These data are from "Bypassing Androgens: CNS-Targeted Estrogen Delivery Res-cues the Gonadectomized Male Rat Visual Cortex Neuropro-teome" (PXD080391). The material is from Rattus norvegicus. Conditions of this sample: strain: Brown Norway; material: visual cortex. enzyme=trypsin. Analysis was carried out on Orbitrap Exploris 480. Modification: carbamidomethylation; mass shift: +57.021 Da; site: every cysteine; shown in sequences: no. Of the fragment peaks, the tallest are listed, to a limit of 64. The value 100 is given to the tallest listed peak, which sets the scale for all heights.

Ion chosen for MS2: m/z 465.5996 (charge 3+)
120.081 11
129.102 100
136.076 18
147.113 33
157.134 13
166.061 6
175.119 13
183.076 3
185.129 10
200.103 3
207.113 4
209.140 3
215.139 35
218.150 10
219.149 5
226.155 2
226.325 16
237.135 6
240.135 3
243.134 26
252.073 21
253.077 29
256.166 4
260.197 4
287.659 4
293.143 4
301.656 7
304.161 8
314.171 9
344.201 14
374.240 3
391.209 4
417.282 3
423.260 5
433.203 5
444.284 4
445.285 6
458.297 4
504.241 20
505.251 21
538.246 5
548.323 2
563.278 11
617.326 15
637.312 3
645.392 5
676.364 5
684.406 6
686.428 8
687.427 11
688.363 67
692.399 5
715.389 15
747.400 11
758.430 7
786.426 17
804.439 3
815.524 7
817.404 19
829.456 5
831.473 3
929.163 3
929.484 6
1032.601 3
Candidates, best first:
* RFSM(ox)VIDKGVVK: strong, 90%
Mods: oxidation on M4; Elemental formula: C62H107N17O17S; Calculated monoisotopic mass: 1393.7752 Da; Bonds covered: 5 of 11; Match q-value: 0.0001; Protein: Peroxiredoxin-5, mitochondrial (Prdx5, Q9R063); Protein positions: 179-190; Order taken from the database: R1-S3, D7-V11
Explained peaks: Imm-F = 120.081 | y1-18 = 129.102 | y1 = 147.113 | b3 = 391.209 | b4 = 538.246 | b5 = 637.312 | y6 = 645.392
Probable co-eluting peptide: LEALAEER [z=2] - y1 = 175.119 | b2 = 243.134 | y2 = 304.161 | b3 = 314.171 | y3 = 433.203 | y4 = 504.241 | y5 = 617.326 | y6 = 688.363 | y7 = 817.404